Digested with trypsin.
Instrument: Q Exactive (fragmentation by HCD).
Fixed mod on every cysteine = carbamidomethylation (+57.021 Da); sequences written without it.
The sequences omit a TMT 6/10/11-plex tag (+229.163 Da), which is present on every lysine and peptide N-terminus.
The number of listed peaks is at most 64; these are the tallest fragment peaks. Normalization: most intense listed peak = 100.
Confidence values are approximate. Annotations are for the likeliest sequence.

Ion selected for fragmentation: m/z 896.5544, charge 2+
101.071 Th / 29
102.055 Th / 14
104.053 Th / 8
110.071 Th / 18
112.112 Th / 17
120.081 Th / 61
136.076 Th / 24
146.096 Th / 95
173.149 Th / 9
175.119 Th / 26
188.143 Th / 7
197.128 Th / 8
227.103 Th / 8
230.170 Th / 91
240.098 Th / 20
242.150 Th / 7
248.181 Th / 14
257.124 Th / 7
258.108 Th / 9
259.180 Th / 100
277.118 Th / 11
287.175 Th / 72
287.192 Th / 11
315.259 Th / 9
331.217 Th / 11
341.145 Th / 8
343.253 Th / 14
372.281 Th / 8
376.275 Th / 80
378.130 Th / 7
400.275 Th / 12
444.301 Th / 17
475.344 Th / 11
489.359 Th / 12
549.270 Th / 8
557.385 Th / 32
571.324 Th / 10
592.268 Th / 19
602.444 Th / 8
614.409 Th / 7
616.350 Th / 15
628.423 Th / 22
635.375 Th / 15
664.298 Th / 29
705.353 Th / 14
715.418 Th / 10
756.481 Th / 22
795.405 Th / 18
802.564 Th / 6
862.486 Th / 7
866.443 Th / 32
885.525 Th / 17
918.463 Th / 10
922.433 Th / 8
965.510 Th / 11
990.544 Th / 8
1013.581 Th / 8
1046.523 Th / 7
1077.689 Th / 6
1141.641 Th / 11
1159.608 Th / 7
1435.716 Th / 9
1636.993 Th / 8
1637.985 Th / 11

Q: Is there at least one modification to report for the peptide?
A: None.

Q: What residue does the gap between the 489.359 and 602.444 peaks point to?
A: They sit 113.085 apart, and that matches leucine or isoleucine (L/I) (residue mass 113.084).

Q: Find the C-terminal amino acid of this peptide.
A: It is lysine (K).

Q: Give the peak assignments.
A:
101.07	immonium Q
102.06	immonium E
120.08	immonium F
230.17	tag ion
287.19	b1
372.28	a2
376.28	y1
400.28	b2
489.36	y2
602.44	y3
616.35	b4
715.42	b5
802.56	y5
862.49	b6
990.54	b7
1077.69	y7

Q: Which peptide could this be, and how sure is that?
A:
1) GISEVFQSLLLK	99%

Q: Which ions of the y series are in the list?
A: y1, y2, y3, y5 and y7.